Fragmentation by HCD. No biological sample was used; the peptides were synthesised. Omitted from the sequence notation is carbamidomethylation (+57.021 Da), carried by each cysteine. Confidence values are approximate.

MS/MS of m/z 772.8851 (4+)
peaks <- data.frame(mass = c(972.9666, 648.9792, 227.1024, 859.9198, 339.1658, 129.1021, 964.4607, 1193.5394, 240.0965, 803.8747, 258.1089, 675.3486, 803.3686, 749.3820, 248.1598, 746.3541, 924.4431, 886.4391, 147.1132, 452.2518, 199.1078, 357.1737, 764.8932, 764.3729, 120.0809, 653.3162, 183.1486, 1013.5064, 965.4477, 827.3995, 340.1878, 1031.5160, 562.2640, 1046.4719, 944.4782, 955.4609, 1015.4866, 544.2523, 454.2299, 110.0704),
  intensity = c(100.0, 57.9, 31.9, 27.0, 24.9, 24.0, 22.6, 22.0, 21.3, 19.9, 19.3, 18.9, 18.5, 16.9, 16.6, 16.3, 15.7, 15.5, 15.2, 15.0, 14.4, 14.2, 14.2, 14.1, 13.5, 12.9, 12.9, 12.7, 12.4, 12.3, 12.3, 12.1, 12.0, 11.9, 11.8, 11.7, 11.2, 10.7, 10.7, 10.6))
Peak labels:
  147.11 y1
  248.16 y2
  749.38 y7
  886.44 y8
  1046.47 y9
  1193.54 y10
  746.35 y13 2+
  803.37 y14 2+
  859.92 y15 2+
  924.44 y16 2+
  972.97 y17 2+
  648.98 y17 3+
  258.11 b2
  357.17 b3
  944.48 b8
  1031.52 b9
  129.10 y1-H2O
  964.46 y17-NH3 2+
  240.10 b2-H2O
  339.17 b3-H2O
  452.25 b4-H2O
  827.40 b7-H2O
  1013.51 b9-H2O
  199.11 internal PE-CO
  227.10 internal PE
  340.19 internal LPE
  454.23 internal PELN
  110.07 immonium H
  120.08 immonium F
  803.87 y14 2+ isotope
First choice: EQVIKSCVSLPELNAQVFCHSSNNVTK
Certainty: 0.99
Next best: none found
Chemical formula: C131H214N38O44S2; Monoisotopic mass: 3087.5118 Da; Error: -0.1 ppm; Intensity explained: 83%; Cleavages seen: 15 of 26